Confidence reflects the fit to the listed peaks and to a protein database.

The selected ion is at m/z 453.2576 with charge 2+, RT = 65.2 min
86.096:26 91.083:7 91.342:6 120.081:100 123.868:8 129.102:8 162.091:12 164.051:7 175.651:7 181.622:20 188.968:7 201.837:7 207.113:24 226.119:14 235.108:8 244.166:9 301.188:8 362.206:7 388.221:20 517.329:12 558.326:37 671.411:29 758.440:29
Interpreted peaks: L/I immonium 86.096 | F immonium 120.081 | y(1)-H2O 129.102 | a(2) 207.113 | b(2) 235.108 | y(2) 244.166 | y(3) 301.188 | y(4) 388.221 | y(6) 558.326 | y(7) 671.411 | y(8) 758.440
Sequences that fit:
1. FSLGISGPK | 99%
Explained intensity: 73%
Cleavage: one end was not made by the enzyme
Residues the ladder does not order: G4-I5, P8-K9

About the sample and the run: The analysed material came from Arabidopsis thaliana. Sample conditions: genotype: DCS1 overexpression (YFP tag); treatment: immunoprecipitation bait DCS1 (YFP tag). Proteolysis was carried out with trypsin. Fragment spectra were generated by HCD and measured on Orbitrap Fusion.